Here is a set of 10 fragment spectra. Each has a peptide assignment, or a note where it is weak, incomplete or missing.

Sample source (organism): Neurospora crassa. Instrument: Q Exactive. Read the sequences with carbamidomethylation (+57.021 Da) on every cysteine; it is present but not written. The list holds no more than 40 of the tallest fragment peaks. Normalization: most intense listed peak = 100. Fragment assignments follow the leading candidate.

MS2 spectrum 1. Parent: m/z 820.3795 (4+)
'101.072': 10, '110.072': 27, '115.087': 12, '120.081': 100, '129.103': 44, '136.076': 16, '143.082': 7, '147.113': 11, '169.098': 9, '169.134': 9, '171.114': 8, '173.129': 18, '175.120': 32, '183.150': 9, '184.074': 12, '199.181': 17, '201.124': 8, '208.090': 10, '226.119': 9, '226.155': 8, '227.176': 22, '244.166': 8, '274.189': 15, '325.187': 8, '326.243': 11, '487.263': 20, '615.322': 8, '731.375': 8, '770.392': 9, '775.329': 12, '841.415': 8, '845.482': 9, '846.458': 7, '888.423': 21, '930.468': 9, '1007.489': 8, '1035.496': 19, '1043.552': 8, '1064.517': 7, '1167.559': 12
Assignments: none
Likeliest peptide: not identified

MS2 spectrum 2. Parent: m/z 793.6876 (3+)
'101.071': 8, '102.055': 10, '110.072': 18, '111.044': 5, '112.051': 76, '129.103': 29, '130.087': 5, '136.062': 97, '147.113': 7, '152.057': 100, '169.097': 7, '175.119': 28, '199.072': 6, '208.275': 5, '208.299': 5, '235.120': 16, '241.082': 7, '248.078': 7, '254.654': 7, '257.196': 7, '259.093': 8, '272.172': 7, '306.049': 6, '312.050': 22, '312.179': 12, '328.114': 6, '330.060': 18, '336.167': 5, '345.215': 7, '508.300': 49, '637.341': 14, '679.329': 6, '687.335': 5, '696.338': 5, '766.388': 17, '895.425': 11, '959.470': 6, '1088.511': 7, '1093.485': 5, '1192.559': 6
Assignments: 175.119: y(1) +R; 312.179: y(2) +H; 508.300: y(4) +PV; 254.654: y(4)++; 637.341: y(5) +E; 766.388: y(6) +E; 895.425: y(7) +E; 257.196: b(2) +KK; 129.103: b(2)++; 959.470: b(8); 1088.511: b(9) +E; 1093.485: y(9)-H3PO4; 1192.559: y(10)-H3PO4; 102.055: imm(E); 110.072: imm(H)
Likeliest peptide: KKVEEESEEVS[Phospho]EEEEPVHR at M+1 - firm, 99%
Modifications: phosphorylation on S11; Order taken from the database: V3-E8, V10-E12, P16-V17

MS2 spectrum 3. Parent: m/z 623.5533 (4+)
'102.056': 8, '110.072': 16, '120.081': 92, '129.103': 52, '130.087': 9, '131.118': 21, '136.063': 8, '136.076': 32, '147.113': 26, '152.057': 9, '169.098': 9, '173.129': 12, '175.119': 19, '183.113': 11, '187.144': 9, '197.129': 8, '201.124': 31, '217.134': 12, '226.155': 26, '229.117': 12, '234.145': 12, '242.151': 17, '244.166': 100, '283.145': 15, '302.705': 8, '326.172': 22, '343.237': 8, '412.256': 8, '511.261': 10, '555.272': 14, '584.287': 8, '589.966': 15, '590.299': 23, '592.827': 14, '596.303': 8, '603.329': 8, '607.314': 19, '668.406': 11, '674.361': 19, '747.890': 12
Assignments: none
Likeliest peptide: unidentified

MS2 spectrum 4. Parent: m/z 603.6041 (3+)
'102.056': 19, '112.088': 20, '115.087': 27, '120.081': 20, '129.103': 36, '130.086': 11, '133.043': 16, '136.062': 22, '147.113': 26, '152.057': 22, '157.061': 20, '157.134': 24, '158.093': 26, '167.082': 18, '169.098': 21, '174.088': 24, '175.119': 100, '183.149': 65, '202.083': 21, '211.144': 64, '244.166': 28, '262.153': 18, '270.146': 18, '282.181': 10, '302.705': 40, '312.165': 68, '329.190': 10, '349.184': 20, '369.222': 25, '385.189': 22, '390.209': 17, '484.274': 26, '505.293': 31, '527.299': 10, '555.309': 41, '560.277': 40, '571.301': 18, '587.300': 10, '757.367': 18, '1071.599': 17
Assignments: none
Likeliest peptide: no peptide assigned

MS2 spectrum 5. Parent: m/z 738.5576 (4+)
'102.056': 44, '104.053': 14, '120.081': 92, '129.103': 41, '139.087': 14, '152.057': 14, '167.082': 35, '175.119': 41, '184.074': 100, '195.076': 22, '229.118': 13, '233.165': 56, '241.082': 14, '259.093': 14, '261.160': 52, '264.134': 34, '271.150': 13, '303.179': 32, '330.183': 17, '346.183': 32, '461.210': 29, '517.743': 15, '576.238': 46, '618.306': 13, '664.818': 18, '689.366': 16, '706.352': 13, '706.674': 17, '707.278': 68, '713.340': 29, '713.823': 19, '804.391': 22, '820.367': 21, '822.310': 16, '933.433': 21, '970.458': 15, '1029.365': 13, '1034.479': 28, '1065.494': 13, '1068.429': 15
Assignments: none
Likeliest peptide: not identified

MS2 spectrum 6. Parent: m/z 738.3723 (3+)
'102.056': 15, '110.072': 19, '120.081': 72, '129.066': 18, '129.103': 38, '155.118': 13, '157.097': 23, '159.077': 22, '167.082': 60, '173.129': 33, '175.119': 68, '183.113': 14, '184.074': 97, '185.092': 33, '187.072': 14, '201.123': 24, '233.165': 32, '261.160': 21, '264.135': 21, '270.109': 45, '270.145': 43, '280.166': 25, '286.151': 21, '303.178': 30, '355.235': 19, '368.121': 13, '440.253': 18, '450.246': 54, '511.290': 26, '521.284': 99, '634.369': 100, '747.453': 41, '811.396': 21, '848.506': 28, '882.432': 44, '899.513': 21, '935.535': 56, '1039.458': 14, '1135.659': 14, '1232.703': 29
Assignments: none
Likeliest peptide: no reliable match

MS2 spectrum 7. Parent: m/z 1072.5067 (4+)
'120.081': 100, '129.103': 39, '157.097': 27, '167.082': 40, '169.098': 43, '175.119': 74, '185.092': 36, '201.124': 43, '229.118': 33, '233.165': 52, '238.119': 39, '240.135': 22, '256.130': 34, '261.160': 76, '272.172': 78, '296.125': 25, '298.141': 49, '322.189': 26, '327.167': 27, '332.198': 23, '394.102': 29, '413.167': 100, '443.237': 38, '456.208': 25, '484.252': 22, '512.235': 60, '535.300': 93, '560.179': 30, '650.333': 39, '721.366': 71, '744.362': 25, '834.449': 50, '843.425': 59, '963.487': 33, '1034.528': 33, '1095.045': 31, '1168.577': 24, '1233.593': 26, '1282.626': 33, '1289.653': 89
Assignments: none
Likeliest peptide: no peptide assigned

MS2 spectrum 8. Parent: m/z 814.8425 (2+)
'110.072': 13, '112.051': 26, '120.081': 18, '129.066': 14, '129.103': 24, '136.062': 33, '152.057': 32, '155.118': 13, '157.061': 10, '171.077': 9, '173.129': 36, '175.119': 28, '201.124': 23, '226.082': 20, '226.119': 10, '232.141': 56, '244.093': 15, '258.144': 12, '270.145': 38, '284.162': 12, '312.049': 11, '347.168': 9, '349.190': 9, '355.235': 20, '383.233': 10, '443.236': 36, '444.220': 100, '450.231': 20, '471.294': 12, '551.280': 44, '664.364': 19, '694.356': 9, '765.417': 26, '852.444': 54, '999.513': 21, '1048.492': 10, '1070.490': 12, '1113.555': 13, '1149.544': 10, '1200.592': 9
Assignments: 175.119: y(1) +R; 450.231: y(4) +TSS; 551.280: y(5) +T; 664.364: y(6) +I; 765.417: y(7) +T; 852.444: y(8) +S; 999.513: y(9) +F; 1113.555: y(10) +N; 1200.592: y(11) +S; 157.061: b(2)-H3PO4; 244.093: b(3)-H3PO4; 120.081: imm(F)
Likeliest peptide: SS[Phospho]SSSNFSTITTSSR - tentative, 45%; or S[Phospho]SSSSNFSTITTSSR - speculative, 25%; or SSS[Phospho]SSNFSTITTSSR - speculative, 20%; or SSSS[Phospho]SNFSTITTSSR - speculative, 10%

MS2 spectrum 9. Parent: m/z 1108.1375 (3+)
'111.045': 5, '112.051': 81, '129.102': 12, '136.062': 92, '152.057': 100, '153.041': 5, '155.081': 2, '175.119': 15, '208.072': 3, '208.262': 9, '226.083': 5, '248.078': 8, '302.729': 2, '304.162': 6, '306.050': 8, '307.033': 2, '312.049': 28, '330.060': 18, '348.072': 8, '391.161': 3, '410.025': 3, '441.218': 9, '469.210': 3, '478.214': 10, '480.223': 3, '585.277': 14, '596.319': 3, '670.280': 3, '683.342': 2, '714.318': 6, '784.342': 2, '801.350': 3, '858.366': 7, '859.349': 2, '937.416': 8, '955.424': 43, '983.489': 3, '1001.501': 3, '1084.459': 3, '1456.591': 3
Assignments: none
Likeliest peptide: no peptide assigned

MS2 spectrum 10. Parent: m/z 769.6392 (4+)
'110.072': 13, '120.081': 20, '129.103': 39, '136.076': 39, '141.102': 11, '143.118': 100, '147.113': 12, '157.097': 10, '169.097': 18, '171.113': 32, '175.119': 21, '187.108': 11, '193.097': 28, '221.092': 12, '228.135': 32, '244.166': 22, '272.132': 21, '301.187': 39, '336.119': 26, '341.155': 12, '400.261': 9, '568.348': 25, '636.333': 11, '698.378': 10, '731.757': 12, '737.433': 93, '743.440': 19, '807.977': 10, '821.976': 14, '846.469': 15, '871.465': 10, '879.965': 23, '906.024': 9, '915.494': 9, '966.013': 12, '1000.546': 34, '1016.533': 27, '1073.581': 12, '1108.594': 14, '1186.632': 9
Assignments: none
Likeliest peptide: unknown